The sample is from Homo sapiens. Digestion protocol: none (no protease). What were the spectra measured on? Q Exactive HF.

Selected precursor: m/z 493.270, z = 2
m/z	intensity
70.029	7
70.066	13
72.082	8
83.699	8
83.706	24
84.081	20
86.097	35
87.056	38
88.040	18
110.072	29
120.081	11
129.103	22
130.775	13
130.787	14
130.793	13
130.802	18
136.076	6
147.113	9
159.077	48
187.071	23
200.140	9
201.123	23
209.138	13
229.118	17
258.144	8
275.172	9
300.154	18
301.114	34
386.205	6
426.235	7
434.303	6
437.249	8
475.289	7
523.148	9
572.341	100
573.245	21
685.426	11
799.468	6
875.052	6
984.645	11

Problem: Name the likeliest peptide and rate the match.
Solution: DANLPSLQK
P(correct): 99%

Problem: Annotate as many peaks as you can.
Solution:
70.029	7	unassigned
70.066	13	P immonium
72.082	8	unassigned
83.699	8	unassigned
83.706	24	unassigned
84.081	20	K-NH3 immonium
86.097	35	L/I immonium
87.056	38	N immonium
88.040	18	a1+
110.072	29	unassigned
120.081	11	unassigned
129.103	22	y1-H2O+
130.775	13	unassigned
130.787	14	unassigned
130.793	13	unassigned
130.802	18	unassigned
136.076	6	unassigned
147.113	9	y1+
159.077	48	a2+
187.071	23	b2+
200.140	9	unassigned
201.123	23	internal SL
209.138	13	unassigned
229.118	17	unassigned
258.144	8	y2-NH3+
275.172	9	y2+
300.154	18	unassigned
301.114	34	b3+
386.205	6	unassigned
426.235	7	internal PSLQ
434.303	6	unassigned
437.249	8	unassigned
475.289	7	y4+
523.148	9	unassigned
572.341	100	y5+
573.245	21	unassigned
685.426	11	y6+
799.468	6	y7+
875.052	6	unassigned
984.645	11	unassigned

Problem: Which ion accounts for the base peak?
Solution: The ion at m/z 572.341 is y5+, corresponding to the last 5 residues (PSLQK), charge 1+.

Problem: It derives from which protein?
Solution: E3 ubiquitin-protein ligase RNF123 (RNF123, Q5XPI4), residues 996 to 1004.

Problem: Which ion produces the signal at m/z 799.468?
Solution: Peak m/z 799.468 -> y7+: the last 7 residues (NLPSLQK), charge 1+.

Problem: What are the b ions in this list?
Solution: b2 and b3.